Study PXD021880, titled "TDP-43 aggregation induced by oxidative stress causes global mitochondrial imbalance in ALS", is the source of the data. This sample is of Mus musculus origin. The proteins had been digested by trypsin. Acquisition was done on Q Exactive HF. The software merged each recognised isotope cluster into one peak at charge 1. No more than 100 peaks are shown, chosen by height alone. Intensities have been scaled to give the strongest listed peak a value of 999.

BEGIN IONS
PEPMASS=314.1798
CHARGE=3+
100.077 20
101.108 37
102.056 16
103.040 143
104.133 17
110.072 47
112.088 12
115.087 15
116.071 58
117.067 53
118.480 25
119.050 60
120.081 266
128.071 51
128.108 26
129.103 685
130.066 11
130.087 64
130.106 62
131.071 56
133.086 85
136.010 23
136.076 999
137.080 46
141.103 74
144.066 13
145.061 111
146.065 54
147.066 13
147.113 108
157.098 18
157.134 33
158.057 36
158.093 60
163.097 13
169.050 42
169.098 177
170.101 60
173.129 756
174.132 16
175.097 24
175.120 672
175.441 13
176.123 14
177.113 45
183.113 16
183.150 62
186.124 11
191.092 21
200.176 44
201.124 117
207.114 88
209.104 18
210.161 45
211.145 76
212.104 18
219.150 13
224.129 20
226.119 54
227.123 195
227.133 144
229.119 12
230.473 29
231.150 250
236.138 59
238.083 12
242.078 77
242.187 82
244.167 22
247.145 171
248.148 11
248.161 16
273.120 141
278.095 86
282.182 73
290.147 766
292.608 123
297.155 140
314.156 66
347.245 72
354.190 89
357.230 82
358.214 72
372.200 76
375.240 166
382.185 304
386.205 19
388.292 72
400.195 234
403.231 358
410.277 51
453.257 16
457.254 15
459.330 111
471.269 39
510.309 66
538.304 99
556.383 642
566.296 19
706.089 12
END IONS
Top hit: KVFYIDR (prob. 0.98)
PTMs: none | Chemical formula: C45H69N11O11 | Calculated mass: 939.5178 Da | Matched intensity: 38% | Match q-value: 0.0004 | Protein: Lysine-rich nucleolar protein 1 (Knop1, Q9Z2Q2) | Protein positions: 462-468 | Protein's organism: Mus musculus | Order not fixed by the main ion series: K1-F3
Peak identities:
* 101.108 = a1
* 112.088 = immonium R-17
* 120.081 = immonium F
* 136.076 = immonium Y
* 137.080 = immonium Y iso1
* 158.093 = y1-17
* 175.120 = y1
* 176.123 = y1 iso1
* 200.176 = a2
* 210.161 = b2-18
* 211.145 = b2-17
* 273.120 = y2-17
* 290.147 = y2
* 347.245 = a3
* 357.230 = b3-18
* 358.214 = b3-17
* 375.240 = b3
* 386.205 = y3-17
* 403.231 = y3
* 510.309 = a4
* 538.304 = b4
* 566.296 = y4